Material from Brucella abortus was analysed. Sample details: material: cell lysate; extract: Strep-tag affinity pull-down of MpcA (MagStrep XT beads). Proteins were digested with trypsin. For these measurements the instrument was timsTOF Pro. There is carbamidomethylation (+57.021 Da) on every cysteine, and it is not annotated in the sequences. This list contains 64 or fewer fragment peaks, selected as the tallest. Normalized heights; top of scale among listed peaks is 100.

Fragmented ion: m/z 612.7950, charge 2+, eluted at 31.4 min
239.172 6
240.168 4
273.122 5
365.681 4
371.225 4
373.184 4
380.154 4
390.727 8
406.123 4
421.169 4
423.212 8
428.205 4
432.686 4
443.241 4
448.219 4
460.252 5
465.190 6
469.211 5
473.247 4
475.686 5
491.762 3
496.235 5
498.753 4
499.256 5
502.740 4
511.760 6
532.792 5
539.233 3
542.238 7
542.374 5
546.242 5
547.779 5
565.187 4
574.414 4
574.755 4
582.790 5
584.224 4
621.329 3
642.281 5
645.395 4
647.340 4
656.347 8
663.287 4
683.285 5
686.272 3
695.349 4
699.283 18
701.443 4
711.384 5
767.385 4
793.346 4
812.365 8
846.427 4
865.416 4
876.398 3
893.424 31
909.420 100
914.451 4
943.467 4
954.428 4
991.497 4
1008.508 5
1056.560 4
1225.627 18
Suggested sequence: AMIPLGSCTM[+15.9949]K - fairly confident, 90%
Elemental formula: C50H89N13O16S3 | Intensity explained: 31% | Bond coverage: 4 of 10 | Protein match: Glycine dehydrogenase (decarboxylating) (gcvP, P62920) | Location: 482-492
What each peak is:
ion	m/z
y(9)-H2O 2+	502.740
y(9) 2+	511.760
y(6)	699.283
y(7)	812.365
y(8)	909.420